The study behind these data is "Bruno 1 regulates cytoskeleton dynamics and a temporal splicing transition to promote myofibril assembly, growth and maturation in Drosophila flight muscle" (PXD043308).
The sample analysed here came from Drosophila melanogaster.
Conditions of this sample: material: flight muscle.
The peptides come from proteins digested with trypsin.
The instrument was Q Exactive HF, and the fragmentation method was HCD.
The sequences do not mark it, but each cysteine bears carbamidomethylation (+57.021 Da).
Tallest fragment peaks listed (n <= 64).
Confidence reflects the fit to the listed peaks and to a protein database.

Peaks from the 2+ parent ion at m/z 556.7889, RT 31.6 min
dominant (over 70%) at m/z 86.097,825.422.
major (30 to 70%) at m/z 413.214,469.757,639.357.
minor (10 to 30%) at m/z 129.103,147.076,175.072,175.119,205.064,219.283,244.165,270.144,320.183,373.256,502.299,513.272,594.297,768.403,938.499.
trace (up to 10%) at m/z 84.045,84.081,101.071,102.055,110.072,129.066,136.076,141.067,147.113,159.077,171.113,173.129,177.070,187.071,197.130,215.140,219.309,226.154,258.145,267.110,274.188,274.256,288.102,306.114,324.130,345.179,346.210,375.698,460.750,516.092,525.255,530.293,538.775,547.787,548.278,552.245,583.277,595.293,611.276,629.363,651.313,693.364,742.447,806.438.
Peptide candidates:
1) SSIGEHEVVR, probability 99%
Molecular formula: C46H77N15O17; Monoisotopic mass: 1111.5622 Da; Precursor error: +1.0 ppm; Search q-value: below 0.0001; Source protein: GH19047p (bez, Q961K6); Position in protein: 204-213; Protein's organism: Drosophila melanogaster; Order taken from the database: none
Peak annotations: 175.119 is y1, 274.188 is y2, 373.256 is y3, 502.299 is y4, 639.357 is y5, 320.183 is y5(2+), 768.403 is y6, 825.422 is y7, 413.214 is y7(2+), 938.499 is y8, 469.757 is y8(2+), 513.272 is y9(2+), 175.072 is b2, 345.179 is b4, 611.276 is b6, 375.698 is y6-H2O(2+), 460.750 is y8-H2O(2+), 270.144 is b3-H2O, 147.076 is a2, 547.787 is parent-H2O(2+), 548.278 is parent-NH3(2+), 159.077 is int. GE-CO, 171.113 is int. IG, 187.071 is int. GE, 258.145 is int. SIG, 267.110 is int. EH, 324.130 is int. GEH, 84.045 is Imm-E-H2O, 86.097 is Imm-L/I, 102.055 is Imm-E, 110.072 is Imm-H